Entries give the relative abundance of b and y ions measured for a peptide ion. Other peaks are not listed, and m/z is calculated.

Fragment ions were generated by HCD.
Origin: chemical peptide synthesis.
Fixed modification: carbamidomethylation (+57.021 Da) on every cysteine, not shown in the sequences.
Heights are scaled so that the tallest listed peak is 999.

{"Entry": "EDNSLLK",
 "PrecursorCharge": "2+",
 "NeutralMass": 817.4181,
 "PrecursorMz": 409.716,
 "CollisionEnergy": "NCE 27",
 "x": [147.113, 245.077, 260.197, 287.682, 373.281, 460.313, 574.356, 689.383],
 "intensity": [999, 36, 813, 12, 256, 329, 304, 179],
 "label": ["y1", "b2", "y2", "y5(2+)", "y3", "y4", "y5", "y6"]}

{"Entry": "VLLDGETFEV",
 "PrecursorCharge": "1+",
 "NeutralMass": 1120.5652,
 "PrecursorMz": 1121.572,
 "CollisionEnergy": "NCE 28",
 "x": [213.160, 247.129, 326.244, 394.197, 441.271, 495.245, 498.292, 627.335, 681.309, 728.383, 796.336, 875.451, 909.420, 1004.494],
 "intensity": [790, 185, 259, 280, 556, 206, 160, 850, 160, 999, 151, 884, 473, 900],
 "label": ["b2", "y2", "b3", "y3", "b4", "y4", "b5", "b6", "y6", "b7", "y7", "b8", "y8", "b9"]}

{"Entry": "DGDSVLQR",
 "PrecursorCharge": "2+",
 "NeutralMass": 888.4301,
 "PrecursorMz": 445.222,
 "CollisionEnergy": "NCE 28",
 "x": [173.056, 175.119, 258.169, 288.083, 301.685, 303.178, 359.198, 375.115, 416.262, 474.183, 515.330, 587.267, 602.362, 717.389, 774.410],
 "intensity": [289, 164, 11, 255, 9, 253, 7, 122, 999, 31, 390, 8, 661, 282, 32],
 "label": ["b2", "y1", "y4(2+)", "b3", "y5(2+)", "y2", "y6(2+)", "b4", "y3", "b5", "y4", "b6", "y5", "y6", "y7"]}

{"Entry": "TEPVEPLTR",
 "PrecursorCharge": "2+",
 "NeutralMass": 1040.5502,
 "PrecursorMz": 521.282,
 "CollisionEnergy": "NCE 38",
 "x": [175.119, 231.098, 276.167, 406.237, 486.303, 615.346, 714.414, 811.467],
 "intensity": [843, 295, 69, 393, 999, 821, 465, 980],
 "label": ["y1", "b2", "y2", "y7(2+)", "y4", "y5", "y6", "y7"]}

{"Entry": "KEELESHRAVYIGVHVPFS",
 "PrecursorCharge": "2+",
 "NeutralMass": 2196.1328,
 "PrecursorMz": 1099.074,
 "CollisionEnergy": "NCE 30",
 "x": [253.118, 350.171, 449.239, 586.298, 671.841, 728.383, 756.894, 806.428, 874.958, 924.492, 973.018, 1009.506, 1046.552, 1179.612, 1342.675, 1455.759, 1611.849],
 "intensity": [21, 159, 62, 34, 21, 24, 144, 265, 999, 920, 26, 23, 54, 30, 16, 29, 22],
 "label": ["y2", "y3", "y4", "y5", "b11(2+)", "b12(2+)", "b13(2+)", "b14(2+)", "b15(2+)", "b16(2+)", "b17(2+)", "b8", "b18(2+)", "b10", "b11", "b12", "b14"]}

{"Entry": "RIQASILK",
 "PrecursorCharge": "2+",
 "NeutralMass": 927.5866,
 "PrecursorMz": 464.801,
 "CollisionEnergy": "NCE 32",
 "x": [147.113, 235.148, 260.197, 270.192, 278.664, 373.281, 398.251, 469.288, 531.350, 556.320, 659.409, 669.404, 772.493, 782.488],
 "intensity": [509, 7, 285, 6, 85, 9, 30, 76, 5, 470, 8, 999, 10, 521],
 "label": ["y1", "b4(2+)", "y2", "b2", "b5(2+)", "y3", "b3", "b4", "y5", "b5", "y6", "b6", "y7", "b7"]}

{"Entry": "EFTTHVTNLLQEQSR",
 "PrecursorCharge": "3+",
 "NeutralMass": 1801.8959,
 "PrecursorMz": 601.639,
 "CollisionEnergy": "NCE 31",
 "x": [175.119, 262.151, 277.118, 324.159, 390.210, 465.719, 519.252, 522.261, 616.273, 647.311, 662.852, 715.341, 760.395, 763.900, 816.389, 873.479, 930.432, 987.522, 1043.516, 1088.569, 1156.600, 1187.638],
 "intensity": [41, 57, 10, 32, 115, 32, 351, 32, 12, 999, 17, 46, 250, 17, 31, 15, 168, 14, 224, 47, 12, 13],
 "label": ["y1", "y2", "b2", "y5(2+)", "y3", "b8(2+)", "y4", "b9(2+)", "b5", "y5", "y11(2+)", "b6", "y6", "y13(2+)", "b7", "y7", "b8", "y8", "b9", "y9", "b10", "y10"]}

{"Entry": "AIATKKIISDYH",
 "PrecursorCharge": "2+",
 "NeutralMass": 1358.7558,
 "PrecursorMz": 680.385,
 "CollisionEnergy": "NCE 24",
 "x": [156.077, 185.128, 256.166, 319.140, 357.213, 434.167, 485.308, 502.282, 521.199, 552.806, 588.325, 602.850, 613.403, 634.283, 644.867, 726.487, 747.367, 839.571, 875.462, 926.603, 1003.557, 1041.630, 1104.605, 1175.642, 1204.694],
 "intensity": [941, 173, 98, 999, 166, 83, 75, 53, 272, 225, 513, 40, 157, 191, 56, 206, 251, 219, 343, 39, 127, 612, 83, 167, 522],
 "label": ["y1", "b2", "b3", "y2", "b4", "y3", "b5", "y8(2+)", "y4", "y9(2+)", "y10(2+)", "b11(2+)", "b6", "y5", "y11(2+)", "b7", "y6", "b8", "y7", "b9", "y8", "b10", "y9", "y10", "b11"]}